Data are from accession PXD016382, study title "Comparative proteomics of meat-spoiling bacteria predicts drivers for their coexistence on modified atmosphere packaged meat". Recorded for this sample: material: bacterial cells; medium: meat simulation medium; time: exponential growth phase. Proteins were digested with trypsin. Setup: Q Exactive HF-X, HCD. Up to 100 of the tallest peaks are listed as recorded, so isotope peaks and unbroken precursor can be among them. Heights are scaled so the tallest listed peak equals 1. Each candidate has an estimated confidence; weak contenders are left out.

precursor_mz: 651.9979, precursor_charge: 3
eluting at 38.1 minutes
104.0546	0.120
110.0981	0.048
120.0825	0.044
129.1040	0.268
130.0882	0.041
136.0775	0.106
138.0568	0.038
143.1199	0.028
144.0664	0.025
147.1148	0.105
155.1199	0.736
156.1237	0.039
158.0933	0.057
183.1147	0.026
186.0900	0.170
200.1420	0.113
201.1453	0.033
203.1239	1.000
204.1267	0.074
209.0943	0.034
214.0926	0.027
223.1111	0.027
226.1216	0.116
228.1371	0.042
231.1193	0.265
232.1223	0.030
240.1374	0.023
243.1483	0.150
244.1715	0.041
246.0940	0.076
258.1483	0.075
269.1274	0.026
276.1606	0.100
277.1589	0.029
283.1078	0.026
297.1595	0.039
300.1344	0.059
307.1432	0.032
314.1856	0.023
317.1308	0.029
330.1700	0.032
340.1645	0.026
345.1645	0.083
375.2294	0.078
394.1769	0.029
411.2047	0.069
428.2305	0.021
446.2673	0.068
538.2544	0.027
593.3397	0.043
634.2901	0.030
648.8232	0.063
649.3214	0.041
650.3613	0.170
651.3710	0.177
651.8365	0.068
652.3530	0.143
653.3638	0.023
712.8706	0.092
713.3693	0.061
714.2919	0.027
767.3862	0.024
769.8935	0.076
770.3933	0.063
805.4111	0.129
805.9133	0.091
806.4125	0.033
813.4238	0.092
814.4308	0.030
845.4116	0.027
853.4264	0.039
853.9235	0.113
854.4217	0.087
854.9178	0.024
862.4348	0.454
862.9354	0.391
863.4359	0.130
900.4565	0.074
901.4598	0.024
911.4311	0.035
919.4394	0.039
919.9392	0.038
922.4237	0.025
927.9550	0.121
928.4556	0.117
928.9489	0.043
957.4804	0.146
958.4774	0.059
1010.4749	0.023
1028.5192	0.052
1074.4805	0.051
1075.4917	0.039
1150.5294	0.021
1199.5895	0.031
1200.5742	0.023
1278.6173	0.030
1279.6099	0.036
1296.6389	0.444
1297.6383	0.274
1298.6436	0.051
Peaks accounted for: 147.1148: y(1) +K, 276.1606: y(2) +E, 375.2294: y(3) +V, 446.2673: y(4) +A, 593.3397: y(5) +F, 650.3613: y(6) +G, 813.4238: y(7) +Y, 900.4565: y(8) +S, 957.4804: y(9) +G, 1028.5192: y(10) +A, 1199.5895: y(12) +GN, 1296.6389: y(13) +P, 648.8232: y(13) 2+, 712.8706: y(14) 2+ +K, 769.8935: y(15) 2+ +N, 805.4111: y(16) 2+ +A, 862.4348: y(17) 2+ +N, 927.9550: y(18) 2+ +M, 231.1193: b(2) +VM, 345.1645: b(3) +N, 129.1040: y(1)-H2O, 130.0882: y(1)-NH3, 258.1483: y(2)-H2O, 1278.6173: y(13)-H2O, 1279.6099: y(13)-NH3, 853.4264: y(17)-H2O 2+, 853.9235: y(17)-NH3 2+, 919.4394: y(18)-NH3 2+, 203.1239: a(2), 158.0933: internal NA-CO, 186.0900: internal NA, 243.1483: internal NK, 246.0940: internal MN, 269.1274: internal PGN, 300.1344: internal NAN, 314.1856: internal ANK, 317.1308: internal MNA, 340.1645: internal PGNA, 428.2305: internal NANK, 104.0546: Imm-M, 120.0825: Imm-F, 136.0775: Imm-Y, 204.1267: a(2) 13C, 232.1223: b(2) 13C, 649.3214: y(13) 2+ 13C, 713.3693: y(14) 2+ 13C, 770.3933: y(15) 2+ 13C, 805.9133: y(16) 2+ 13C, 806.4125: y(16) 2+ 13C2, 814.4308: y(7) 13C, 854.4217: y(17)-NH3 2+ 13C, 854.9178: y(17)-NH3 2+ 13C2, 862.9354: y(17) 2+ 13C, 863.4359: y(17) 2+ 13C2, 901.4598: y(8) 13C, 919.9392: y(18)-NH3 2+ 13C, 928.4556: y(18) 2+ 13C, 928.9489: y(18) 2+ 13C2, 958.4774: y(9) 13C, 1297.6383: y(13) 13C, 1298.6436: y(13) 13C2
Sequence: VMNANKPGNAGSYGFAVEK (confident)
Molecular formula: C85H132N24O27S; Precursor error: +15.6 ppm; Protein's organism: Leuconostoc gasicomitatum; Neutral mass: 1952.972 Da